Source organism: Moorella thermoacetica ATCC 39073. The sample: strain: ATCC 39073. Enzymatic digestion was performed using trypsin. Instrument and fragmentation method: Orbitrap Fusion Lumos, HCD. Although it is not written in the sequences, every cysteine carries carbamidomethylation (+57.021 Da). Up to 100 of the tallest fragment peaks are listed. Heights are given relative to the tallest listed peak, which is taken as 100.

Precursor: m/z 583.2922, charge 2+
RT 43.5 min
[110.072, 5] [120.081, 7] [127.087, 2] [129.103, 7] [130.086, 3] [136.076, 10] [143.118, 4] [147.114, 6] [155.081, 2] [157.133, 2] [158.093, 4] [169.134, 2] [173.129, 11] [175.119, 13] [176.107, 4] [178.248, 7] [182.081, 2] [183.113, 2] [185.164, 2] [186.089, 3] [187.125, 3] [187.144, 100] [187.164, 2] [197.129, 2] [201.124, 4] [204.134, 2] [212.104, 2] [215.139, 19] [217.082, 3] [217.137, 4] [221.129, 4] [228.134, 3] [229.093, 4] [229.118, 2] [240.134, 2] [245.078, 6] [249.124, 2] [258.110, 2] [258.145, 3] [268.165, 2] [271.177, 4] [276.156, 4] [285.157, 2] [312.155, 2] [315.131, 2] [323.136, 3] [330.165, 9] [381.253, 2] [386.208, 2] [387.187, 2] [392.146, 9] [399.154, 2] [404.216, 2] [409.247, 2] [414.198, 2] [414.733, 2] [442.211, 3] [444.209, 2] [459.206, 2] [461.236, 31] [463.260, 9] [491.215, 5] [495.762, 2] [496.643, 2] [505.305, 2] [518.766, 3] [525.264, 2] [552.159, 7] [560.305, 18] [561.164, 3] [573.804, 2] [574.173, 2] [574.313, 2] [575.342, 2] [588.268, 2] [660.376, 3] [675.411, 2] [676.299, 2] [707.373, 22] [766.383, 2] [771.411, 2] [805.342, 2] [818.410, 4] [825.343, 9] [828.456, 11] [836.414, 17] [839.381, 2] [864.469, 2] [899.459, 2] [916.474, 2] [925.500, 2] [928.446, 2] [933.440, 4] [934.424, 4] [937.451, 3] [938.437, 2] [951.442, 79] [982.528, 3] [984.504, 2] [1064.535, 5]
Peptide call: TLDEFVGQEK
Confidence: very strong
PTMs: none; Error: +3.1 ppm; Cleavages seen: 9 of 9; Precursor neutral mass: 1164.570 Da; Stretches of unproven order: none
Ions assigned:
F immonium	120.081
y1-18	129.103
y1-17	130.086
y1	147.114
int(GQ-28)	158.093
int(GQ)	186.089
a2	187.144
b2-18	197.129
int(LD-28)	201.124
b2	215.139
int(DE-28)	217.082
int(LD)	229.118
int(DE)	245.078
int(QE)	258.110
y2-18	258.145
y2	276.156
int(VGQ)	285.157
b3-18	312.155
int(GQE)	315.131
b3	330.165
y3-18	386.208
y3-17	387.187
int(DEF)	392.146
y3	404.216
int(VGQE)	414.198
y4-17	444.209
b4	459.206
y4	461.236
int(DEFV)	491.215
y5	560.305
b5-18	588.268
y6	707.373
y7-18	818.410
y7	836.414
y8-18	933.440
y8-17	934.424
y8	951.442
y9	1064.535